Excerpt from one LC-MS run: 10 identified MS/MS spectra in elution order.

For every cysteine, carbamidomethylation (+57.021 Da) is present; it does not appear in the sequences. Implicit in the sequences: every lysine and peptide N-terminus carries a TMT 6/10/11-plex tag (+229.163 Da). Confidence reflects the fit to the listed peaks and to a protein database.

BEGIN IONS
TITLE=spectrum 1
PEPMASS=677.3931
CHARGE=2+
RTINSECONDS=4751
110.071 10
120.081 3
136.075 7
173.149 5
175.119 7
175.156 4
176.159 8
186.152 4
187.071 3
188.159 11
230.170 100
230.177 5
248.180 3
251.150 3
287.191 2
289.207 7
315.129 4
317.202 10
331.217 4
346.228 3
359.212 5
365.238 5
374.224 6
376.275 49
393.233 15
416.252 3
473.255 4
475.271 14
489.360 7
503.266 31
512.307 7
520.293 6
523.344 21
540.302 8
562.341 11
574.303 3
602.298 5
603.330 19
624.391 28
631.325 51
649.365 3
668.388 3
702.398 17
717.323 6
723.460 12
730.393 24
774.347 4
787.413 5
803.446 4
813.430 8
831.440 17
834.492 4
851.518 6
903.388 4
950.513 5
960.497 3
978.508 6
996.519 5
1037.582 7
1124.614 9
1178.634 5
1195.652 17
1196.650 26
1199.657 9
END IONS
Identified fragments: 376.275 (y1 +K); 523.344 (y2 +F); 624.391 (y3 +T); 723.460 (y4 +V); 851.518 (y5 +Q); 1037.582 (y7 +GE); 317.202 (b1 +S); 374.224 (b2 +G); 503.266 (b3 +E); 631.325 (b4 +Q); 730.393 (b5 +V); 831.440 (b6 +T); 978.508 (b7 +F); 834.492 (y5-NH3); 813.430 (b6-H2O); 960.497 (b7-H2O); 289.207 (a1); 346.228 (a2); 475.271 (a3); 603.330 (a4); 702.398 (a5); 803.446 (a6); 950.513 (a7); 668.388 (precursor-H2O(2+)); 187.071 (GE internal); 315.129 (GEQ internal); 120.081 (imm F); 230.170 (whole tag)
First choice: SGEQVTFK 99%
Formula: C55[13C]8H102N12[15N]2O18 | Matched intensity: 65% | Observed mass: 1352.772 Da

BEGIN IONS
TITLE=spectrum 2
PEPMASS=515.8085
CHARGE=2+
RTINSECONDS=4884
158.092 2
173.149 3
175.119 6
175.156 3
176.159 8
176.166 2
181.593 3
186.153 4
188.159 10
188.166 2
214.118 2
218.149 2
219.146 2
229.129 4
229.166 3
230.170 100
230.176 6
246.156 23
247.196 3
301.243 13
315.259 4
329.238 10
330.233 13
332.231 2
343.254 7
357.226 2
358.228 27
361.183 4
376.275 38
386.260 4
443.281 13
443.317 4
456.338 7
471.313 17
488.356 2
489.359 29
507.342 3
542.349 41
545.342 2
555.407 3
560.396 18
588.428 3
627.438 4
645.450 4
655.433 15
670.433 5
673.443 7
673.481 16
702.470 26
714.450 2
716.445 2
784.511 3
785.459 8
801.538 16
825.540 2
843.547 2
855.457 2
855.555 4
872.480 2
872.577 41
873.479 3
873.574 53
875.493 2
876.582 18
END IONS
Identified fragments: 175.119 (y1 +R); 246.156 (y2 +A); 361.183 (y3 +D); 343.254 (b1 +L); 456.338 (b2 +L); 555.407 (b3 +V); 670.433 (b4 +D); 785.459 (b5 +D); 158.092 (y1-NH3); 229.129 (y2-NH3); 315.259 (a1); 230.170 (whole tag)
First choice: LLVDDAR 90%
Formula: C42[13C]4H80N11[15N]O14 | Matched intensity: 25% | Observed mass: 1029.602 Da

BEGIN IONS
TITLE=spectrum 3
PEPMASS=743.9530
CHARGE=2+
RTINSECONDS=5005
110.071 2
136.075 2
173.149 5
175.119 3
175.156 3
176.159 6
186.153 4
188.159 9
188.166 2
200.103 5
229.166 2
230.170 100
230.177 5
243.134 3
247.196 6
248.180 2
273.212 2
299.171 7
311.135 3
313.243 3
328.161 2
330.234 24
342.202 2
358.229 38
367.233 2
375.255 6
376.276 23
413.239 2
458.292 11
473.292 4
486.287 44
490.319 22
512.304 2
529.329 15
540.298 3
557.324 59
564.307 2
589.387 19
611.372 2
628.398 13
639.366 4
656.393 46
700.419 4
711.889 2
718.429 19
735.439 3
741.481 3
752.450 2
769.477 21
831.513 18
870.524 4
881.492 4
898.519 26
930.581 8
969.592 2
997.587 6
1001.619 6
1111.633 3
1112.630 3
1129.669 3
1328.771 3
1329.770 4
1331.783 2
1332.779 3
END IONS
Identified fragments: 376.276 (y1 +K); 490.319 (y2 +N); 589.387 (y3 +V); 1001.619 (y7); 1129.669 (y8 +Q); 358.229 (b1 +Q); 486.287 (b2 +Q); 898.519 (b6); 997.587 (b7 +V); 1111.633 (b8 +N); 473.292 (y2-NH3); 870.524 (y6-H2O); 881.492 (b6-NH3); 330.234 (a1); 458.292 (a2); 969.592 (a7); 735.439 (precursor-NH3(2+)); 342.202 (IID internal); 413.239 (IIDA internal); 230.170 (whole tag); 1112.630 (b8 13C)
First choice: QQIIDAVNK 95%
Formula: C60[13C]8H117N15[15N]2O19 | Matched intensity: 52% | Observed mass: 1485.891 Da

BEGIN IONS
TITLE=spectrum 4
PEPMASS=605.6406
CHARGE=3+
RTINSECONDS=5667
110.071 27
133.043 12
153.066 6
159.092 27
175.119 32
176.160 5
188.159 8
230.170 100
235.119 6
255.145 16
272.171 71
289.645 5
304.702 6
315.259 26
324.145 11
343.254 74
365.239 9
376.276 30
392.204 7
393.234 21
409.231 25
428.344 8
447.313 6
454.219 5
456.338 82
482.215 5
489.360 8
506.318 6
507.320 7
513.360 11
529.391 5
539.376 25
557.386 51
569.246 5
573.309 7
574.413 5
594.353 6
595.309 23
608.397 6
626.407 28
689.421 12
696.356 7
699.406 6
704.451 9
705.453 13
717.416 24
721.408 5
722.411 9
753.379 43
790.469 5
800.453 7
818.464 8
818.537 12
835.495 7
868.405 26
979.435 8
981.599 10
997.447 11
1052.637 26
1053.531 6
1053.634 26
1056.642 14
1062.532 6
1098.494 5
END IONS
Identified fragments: 175.119 (y1 +R); 272.171 (y2 +P); 409.231 (y3 +H); 595.309 (y4 +W); 696.356 (y5 +T); 753.379 (y6 +G); 868.405 (y7 +D); 997.447 (y8 +E); 1098.494 (y9 +T); 343.254 (b1 +I); 456.338 (b2 +I); 557.386 (b3 +T); 717.416 (b4 +C); 818.464 (b5 +T); 1062.532 (b7 +ED); 255.145 (y2-NH3); 392.204 (y3-NH3); 289.645 (y4-NH3(2+)); 979.435 (y8-H2O); 539.376 (b3-H2O); 699.406 (b4-H2O); 800.453 (b5-H2O); 315.259 (a1); 428.344 (a2); 529.391 (a3); 689.421 (a4); 790.469 (a5); 235.119 (HP internal); 324.145 (WH internal); 482.215 (GTWH internal); 110.071 (imm H); 133.043 (imm C(cam)); 159.092 (imm W); 230.170 (whole tag)
First choice: IITCTEDGTWHPR 99%
Formula: C76[13C]4H124N21[15N]O24S | Matched intensity: 71% | Observed mass: 1813.900 Da

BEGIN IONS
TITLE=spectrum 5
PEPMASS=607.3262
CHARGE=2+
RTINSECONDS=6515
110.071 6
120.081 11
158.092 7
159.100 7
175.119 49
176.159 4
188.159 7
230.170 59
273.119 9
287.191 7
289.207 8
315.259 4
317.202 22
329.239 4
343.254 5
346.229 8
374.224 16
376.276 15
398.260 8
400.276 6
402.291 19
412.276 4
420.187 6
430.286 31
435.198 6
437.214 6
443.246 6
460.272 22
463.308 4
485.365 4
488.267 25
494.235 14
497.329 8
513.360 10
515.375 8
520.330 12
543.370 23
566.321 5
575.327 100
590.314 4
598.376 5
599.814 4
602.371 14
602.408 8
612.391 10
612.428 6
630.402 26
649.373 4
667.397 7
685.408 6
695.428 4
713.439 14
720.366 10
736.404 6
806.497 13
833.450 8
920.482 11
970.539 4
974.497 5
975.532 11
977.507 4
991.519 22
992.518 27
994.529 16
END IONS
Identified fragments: 175.119 (y1 +R); 437.214 (y3 +FD); 317.202 (b1 +S); 430.286 (b2 +I); 543.370 (b3 +I); 630.402 (b4 +S); 158.092 (y1-NH3); 273.119 (y2-NH3); 420.187 (y3-NH3); 720.366 (y6-CH4SO); 833.450 (y7-CH4SO); 412.276 (b2-H2O); 612.391 (b4-H2O); 713.439 (b5-CH4SO); 975.532 (b7-CH4SO); 289.207 (a1); 402.291 (a2); 515.375 (a3); 602.408 (a4); 575.327 (precursor-CH4SO(2+)); 120.081 (imm F); 230.170 (whole tag)
First choice: SIISM(+15.99)FDR 99%
Formula: C50[13C]4H89N12[15N]O16S | Matched intensity: 55% | Observed mass: 1212.638 Da

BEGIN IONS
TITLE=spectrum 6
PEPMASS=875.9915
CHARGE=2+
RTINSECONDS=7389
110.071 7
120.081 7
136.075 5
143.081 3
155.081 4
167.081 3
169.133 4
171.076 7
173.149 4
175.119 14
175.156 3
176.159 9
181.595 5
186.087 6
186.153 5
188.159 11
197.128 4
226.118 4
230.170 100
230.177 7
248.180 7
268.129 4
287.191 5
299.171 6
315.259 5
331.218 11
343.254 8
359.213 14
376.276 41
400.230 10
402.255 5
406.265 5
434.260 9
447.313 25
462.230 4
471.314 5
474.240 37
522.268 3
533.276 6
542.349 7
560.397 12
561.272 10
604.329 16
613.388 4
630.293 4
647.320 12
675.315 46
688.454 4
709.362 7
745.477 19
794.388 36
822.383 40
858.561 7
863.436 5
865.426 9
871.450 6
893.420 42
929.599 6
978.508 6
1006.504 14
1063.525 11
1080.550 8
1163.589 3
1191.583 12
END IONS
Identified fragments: 376.276 (y1 +K); 447.313 (y2 +A); 560.397 (y3 +L); 688.454 (y4 +Q); 745.477 (y5 +G); 858.561 (y6 +L); 929.599 (y7 +A); 359.213 (b1 +E); 474.240 (b2 +D); 561.272 (b3 +S); 675.315 (b4 +N); 822.383 (b5 +F); 893.420 (b6 +A); 1006.504 (b7 +L); 1063.525 (b8 +G); 1191.583 (b9 +Q); 331.218 (a1); 533.276 (a3); 647.320 (a4); 794.388 (a5); 865.426 (a6); 978.508 (a7); 1163.589 (a9); 186.087 (GQ internal); 299.171 (LGQ internal); 120.081 (imm F); 230.170 (whole tag)
First choice: EDSNFALGQLAK 99%
Formula: C72[13C]8H129N17[15N]2O24 | Matched intensity: 71% | Observed mass: 1749.968 Da

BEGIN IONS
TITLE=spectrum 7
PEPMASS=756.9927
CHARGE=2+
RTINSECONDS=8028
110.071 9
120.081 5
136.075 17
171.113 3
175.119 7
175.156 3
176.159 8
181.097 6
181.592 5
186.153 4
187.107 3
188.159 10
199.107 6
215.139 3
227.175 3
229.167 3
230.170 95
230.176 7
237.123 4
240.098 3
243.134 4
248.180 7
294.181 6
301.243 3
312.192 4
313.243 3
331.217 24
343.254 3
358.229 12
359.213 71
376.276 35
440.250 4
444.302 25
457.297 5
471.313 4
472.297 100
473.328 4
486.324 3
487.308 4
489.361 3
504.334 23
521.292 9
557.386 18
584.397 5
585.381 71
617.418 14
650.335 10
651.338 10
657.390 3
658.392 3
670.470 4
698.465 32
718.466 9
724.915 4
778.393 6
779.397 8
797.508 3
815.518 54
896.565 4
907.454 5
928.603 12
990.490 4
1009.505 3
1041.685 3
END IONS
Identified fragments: 376.276 (y1 +K); 504.334 (y2 +Q); 617.418 (y3 +I); 718.466 (y4 +T); 815.518 (y5 +P); 928.603 (y6 +L); 1041.685 (y7 +I); 359.213 (b1 +E); 472.297 (b2 +L); 585.381 (b3 +I); 698.465 (b4 +L); 896.565 (b6 +PT); 486.324 (y2-H2O); 487.308 (y2-NH3); 797.508 (y5-H2O); 331.217 (a1); 444.302 (a2); 557.386 (a3); 670.470 (a4); 171.113 (PT-CO internal); 181.097 (PT-H2O internal); 199.107 (PT internal); 215.139 (TI internal); 227.175 (LI internal); 294.181 (LPT-H2O internal); 312.192 (LPT internal); 440.250 (PTIQ internal); 230.170 (whole tag)
First choice: ELILPTIQK 99%
Formula: C65[13C]8H127N13[15N]2O18 | Matched intensity: 76% | Observed mass: 1511.971 Da

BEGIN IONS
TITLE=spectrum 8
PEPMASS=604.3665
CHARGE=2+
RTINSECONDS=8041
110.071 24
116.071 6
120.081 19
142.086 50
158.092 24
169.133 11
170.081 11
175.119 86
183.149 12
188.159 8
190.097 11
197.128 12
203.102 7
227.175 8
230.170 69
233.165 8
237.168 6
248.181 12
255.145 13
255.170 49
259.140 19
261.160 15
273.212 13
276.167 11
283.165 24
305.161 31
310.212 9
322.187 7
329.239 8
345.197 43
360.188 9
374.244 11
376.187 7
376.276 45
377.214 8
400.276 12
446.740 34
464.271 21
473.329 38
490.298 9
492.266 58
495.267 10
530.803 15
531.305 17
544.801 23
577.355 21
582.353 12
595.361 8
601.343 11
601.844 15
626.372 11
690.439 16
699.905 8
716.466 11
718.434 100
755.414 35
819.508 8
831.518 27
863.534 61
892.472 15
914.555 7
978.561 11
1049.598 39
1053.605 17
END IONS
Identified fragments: 175.119 (y1 +R); 276.167 (y2 +T); 377.214 (y3 +T); 490.298 (y4 +L); 716.466 (y6 +LL); 863.534 (y7 +F); 345.197 (b1 +D); 492.266 (b2 +F); 718.434 (b4 +LL); 831.518 (b5 +L); 158.092 (y1-NH3); 259.140 (y2-NH3); 360.188 (y3-NH3); 914.555 (b6-H2O); 464.271 (a2); 577.355 (a3); 690.439 (a4); 595.361 (precursor-H2O(2+)); 374.244 (FLL internal); 120.081 (imm F); 230.170 (whole tag)
First choice: DFLLLTTR 99%
Formula: C53[13C]4H95N12[15N]O15 | Matched intensity: 46% | Observed mass: 1206.718 Da

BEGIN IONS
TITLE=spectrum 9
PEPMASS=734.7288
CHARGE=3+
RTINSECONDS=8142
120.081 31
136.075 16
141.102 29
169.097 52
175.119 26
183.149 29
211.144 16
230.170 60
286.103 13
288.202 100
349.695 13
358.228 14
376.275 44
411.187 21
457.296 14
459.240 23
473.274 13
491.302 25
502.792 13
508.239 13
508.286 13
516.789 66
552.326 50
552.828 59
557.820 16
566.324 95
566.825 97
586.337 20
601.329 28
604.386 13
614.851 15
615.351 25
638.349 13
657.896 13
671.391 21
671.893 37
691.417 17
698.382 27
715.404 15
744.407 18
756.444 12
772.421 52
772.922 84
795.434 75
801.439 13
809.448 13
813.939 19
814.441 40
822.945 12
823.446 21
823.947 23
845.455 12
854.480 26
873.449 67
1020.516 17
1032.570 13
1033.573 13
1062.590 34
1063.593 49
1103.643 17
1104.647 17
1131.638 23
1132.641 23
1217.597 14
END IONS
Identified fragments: 376.275 (y1 +K); 491.302 (y2 +D); 604.386 (y3 +L); 691.417 (y4 +S); 854.480 (y5 +Y); 358.228 (b1 +Q); 457.296 (b2 +V); 586.337 (b3 +E); 744.407 (b5 +GT); 873.449 (b6 +E); 1020.516 (b7 +F); 1217.597 (b9-H2O); 845.455 (a6); 120.081 (imm F); 136.075 (imm Y); 230.170 (whole tag)
First choice: QVEGTEFQSIYSLDK 99%
Formula: C93[13C]8H158N20[15N]2O32 | Matched intensity: 21% | Observed mass: 2201.165 Da

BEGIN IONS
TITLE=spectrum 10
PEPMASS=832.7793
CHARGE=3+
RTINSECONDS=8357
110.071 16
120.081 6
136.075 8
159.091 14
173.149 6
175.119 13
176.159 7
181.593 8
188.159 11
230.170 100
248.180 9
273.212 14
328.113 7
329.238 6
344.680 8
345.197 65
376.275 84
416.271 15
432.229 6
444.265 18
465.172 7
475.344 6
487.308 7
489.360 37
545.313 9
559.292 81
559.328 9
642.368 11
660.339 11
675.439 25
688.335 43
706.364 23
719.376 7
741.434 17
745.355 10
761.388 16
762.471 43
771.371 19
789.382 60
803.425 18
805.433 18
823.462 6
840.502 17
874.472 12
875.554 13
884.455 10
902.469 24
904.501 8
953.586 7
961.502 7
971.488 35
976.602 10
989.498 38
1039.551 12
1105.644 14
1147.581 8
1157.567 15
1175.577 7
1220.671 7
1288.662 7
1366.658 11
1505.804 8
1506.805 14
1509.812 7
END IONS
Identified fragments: 175.119 (y1 +R); 803.425 (y7); 1039.551 (y9 +HV); 1366.658 (y12 +PDD); 559.328 (b3 +ELS); 706.364 (b4 +M(+15.99)); 805.433 (b5 +V); 904.501 (b6 +V); 642.368 (b4-CH4SO); 741.434 (b5-CH4SO); 840.502 (b6-CH4SO); 953.586 (b7-CH4SO); 110.071 (imm H); 230.170 (whole tag)
First choice: ELSM(+15.99)VVLLPDDHVALSEVER 90%
Formula: C106[13C]4H183N26[15N]O36S | Matched intensity: 23% | Observed mass: 2495.316 Da
Likely interfering peptide: DVDETISWIK, charge 2, m/z 832.47; its peaks: 376.275 (y1); 444.265 (b2); 489.360 (y2); 559.292 (b3); 675.439 (y3); 688.335 (b4); 762.471 (y4); 789.382 (b5); 875.554 (y5); 902.469 (b6); 976.602 (y6); 989.498 (b7); 1105.644 (y7); 1175.577 (b8); 1220.671 (y8); 1288.662 (b9)

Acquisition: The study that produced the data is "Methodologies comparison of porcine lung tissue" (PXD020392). Source species: Sus scrofa domesticus. The study compares lung proteomes of control pigs and pigs that breathed hydrogen sulfide, using this as a test case for MS2, SPS-MS3 and real-time-search MS3 acquisition of TMT-labelled peptides. All conditions are pooled in one TMT 11-plex, so each run holds a mix of control and H2S samples and differs only in acquisition method. Sample details: material: lung tissue; tmt mix: control and hydrogen sulfide inhalation lung samples; fraction: fraction 4. The sample was digested using trypsin. Instrument = Orbitrap Fusion Lumos; fragmentation = HCD.